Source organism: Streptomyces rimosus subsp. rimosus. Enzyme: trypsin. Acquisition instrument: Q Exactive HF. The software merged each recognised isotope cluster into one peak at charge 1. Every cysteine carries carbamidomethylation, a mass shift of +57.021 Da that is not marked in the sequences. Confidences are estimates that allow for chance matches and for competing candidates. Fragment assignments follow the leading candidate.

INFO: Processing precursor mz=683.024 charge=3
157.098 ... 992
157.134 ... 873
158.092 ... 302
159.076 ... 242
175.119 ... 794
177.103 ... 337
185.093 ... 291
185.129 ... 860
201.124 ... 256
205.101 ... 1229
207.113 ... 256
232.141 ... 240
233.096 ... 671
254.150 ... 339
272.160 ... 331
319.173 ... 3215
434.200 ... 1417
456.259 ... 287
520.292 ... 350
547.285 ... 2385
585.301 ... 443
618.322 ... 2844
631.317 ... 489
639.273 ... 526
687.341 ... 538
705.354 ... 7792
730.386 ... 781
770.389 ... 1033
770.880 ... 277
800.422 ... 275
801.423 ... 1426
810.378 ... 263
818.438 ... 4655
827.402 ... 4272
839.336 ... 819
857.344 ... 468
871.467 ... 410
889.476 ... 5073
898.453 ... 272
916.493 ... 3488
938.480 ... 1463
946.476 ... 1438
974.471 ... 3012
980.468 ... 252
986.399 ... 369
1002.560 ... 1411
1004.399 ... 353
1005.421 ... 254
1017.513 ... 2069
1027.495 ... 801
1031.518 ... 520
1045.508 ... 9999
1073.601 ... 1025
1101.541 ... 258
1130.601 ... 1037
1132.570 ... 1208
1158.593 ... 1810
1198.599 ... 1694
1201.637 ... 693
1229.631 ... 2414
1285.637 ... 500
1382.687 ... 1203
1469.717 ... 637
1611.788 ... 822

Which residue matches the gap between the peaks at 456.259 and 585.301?
Here the gap is 129.042, a match for glutamate (E) with its residue mass of 129.043.

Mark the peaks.
int(AI-CO) at 157.134, y(1)-NH3 at 158.092, int(SA) at 159.076, y(1) at 175.119, int(AI) at 185.129, int(LS) at 201.124, y(2) at 232.141, int(ALS-H2O) at 254.150, int(ALS) at 272.160, y(3) at 319.173, y(4) at 434.200, b(4) at 456.259, y(5) at 547.285, b(5) at 585.301, y(6) at 618.322, y(7)-H2O at 687.341, y(7) at 705.354, y(8)-H2O at 800.422, b(8)-NH3 at 810.378, y(8) at 818.438, b(8) at 827.402, y(9)-H2O at 871.467, y(9) at 889.476, a(9) at 946.476, b(9) at 974.471, y(10) at 1002.560, a(10) at 1017.513, b(10)-H2O at 1027.495, b(10) at 1045.508, y(11) at 1073.601, a(11) at 1130.601, b(11) at 1158.593, a(12) at 1201.637, b(12) at 1229.631

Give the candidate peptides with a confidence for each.
RIGEEGQGFAIALSALDSGR, very high

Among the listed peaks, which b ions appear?
b4, b5, b8, b9, b10, b11 and b12.